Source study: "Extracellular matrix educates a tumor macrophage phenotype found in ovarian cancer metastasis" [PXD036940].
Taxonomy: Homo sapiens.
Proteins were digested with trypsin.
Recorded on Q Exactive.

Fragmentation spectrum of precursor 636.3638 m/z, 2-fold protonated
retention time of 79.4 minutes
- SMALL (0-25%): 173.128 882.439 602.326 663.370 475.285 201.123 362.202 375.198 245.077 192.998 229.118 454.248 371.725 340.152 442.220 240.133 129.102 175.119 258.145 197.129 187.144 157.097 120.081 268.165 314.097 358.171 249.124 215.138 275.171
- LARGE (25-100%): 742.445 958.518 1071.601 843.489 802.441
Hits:
  SIIDTPGILSGAK [near certain]
PTMs: none
Molecular formula: C56H98N14O19
Mass error: -0.2 ppm
Matched intensity: 76%
Backbone bonds with an ion: 7 of 12
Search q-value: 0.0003
Species: Homo sapiens
Precursor neutral mass: 1270.713 Da
Peptide ends: one end was not made by the enzyme
Residues the ladder does not order: S1-I2, P6-I8, G11-K13
Peak annotations: y1-H2O 129.102; a2 173.128; b2 201.123; internal ID 229.118; y3-NH3 258.145; internal PGI 268.165; y3 275.171; y4 362.202; y8²⁺ 371.725; y5 475.285; y8 742.445; y9 843.489; y10 958.518; y11 1071.601